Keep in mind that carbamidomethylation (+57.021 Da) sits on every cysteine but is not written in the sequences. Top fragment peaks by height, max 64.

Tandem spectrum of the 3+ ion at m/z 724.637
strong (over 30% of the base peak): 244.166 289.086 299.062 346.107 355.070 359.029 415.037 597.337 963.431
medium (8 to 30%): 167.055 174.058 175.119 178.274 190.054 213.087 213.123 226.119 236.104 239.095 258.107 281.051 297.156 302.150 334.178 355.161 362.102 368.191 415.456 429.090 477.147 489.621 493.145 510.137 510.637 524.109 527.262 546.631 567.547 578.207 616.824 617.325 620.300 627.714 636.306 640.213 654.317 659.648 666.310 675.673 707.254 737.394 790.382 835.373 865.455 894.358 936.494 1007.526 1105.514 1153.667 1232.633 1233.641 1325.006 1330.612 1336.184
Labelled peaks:
* 244.166 = y2
* 597.337 = y5
* 835.373 = y7
* 963.431 = y9
* 1105.514 = y11
* 1330.612 = y14
* 174.058 = b1
* 289.086 = b2
* 346.107 = b3
* 493.145 = b4
* 640.213 = b5
* 737.394 = y7-H3PO4
* 865.455 = y9-H3PO4
* 936.494 = y10-H3PO4
* 1007.526 = y11-H3PO4
* 1232.633 = y14-H3PO4
* 616.824 = y14-H3PO4(2+)
* 226.119 = internal PGA
* 297.156 = internal PGAA
* 368.191 = internal PGAAA
* 617.325 = y14-H3PO4(2+)+i
* 1233.641 = y14-H3PO4+i
Interpretation: [+42.0106]-MDGM[+15.9949]FAMPGAAAGAAS[+79.9663]PQQPK (fair, 75%); [+42.0106]-MDGMFAM[+15.9949]PGAAAGAAS[+79.9663]PQQPK (speculative, 20%)

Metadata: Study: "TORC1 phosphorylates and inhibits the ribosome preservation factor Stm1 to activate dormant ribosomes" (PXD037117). The study's record names Saccharomyces cerevisiae and Homo sapiens. Sample details: extract: phosphopeptides (Fe(III)-IMAC enrichment). For these measurements the instrument was Orbitrap Fusion Lumos.